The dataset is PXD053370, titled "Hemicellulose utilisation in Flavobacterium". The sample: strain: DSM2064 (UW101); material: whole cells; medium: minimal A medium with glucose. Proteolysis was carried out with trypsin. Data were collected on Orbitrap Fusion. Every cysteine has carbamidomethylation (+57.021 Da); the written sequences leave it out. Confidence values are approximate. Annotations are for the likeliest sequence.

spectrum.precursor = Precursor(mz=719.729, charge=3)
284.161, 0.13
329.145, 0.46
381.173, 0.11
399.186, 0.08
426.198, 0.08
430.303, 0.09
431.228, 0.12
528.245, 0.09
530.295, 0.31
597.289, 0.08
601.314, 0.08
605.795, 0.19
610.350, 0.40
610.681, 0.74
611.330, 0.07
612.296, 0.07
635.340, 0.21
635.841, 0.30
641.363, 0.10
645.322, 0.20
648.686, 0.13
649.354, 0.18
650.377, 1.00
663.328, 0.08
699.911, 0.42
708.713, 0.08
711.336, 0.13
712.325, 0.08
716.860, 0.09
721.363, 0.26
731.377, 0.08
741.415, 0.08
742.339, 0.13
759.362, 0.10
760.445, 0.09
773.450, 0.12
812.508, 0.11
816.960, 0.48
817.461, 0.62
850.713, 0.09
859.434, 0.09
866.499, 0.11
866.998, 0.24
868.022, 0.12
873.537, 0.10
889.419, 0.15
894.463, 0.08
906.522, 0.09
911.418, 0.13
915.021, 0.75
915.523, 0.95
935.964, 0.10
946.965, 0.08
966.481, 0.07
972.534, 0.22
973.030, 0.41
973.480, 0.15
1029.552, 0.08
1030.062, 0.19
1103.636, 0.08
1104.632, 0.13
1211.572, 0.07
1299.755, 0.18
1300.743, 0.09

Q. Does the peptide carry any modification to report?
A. Modifications to report: none.

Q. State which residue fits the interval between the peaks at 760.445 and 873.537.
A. The separation is 113.092, consistent with leucine or isoleucine (L/I) at residue mass 113.084.

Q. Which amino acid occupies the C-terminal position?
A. The residue is lysine (K).

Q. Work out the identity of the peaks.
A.
m/z 430.303: y_4
m/z 760.445: y_7
m/z 873.537: y_8
m/z 1103.636: y_10
m/z 1299.755: y_12
m/z 650.377: y_12 2+
m/z 699.911: y_13 2+
m/z 773.450: y_14 2+
m/z 816.960: y_15 2+
m/z 866.499: y_16 2+
m/z 915.021: y_17 2+
m/z 610.350: y_17 3+
m/z 972.534: y_18 2+
m/z 1029.552: y_19 2+
m/z 329.145: b_3
m/z 426.198: b_4
m/z 612.296: b_6
m/z 759.362: b_7
m/z 641.363: y_12-H2O 2+
m/z 906.522: y_17-NH3 2+
m/z 742.339: b_7-NH3
m/z 284.161: internal PVS
m/z 399.186: internal DPVS
m/z 431.228: internal PVSF
m/z 530.295: internal PVSFV
m/z 610.681: y_17 3+ isotope
m/z 817.461: y_15 2+ isotope
m/z 915.523: y_17 2+ isotope
m/z 973.030: y_18 2+ isotope
m/z 1030.062: y_19 2+ isotope

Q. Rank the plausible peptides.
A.
#1 VNDPVSFVPVTELSDKGIIK (prob. 99%)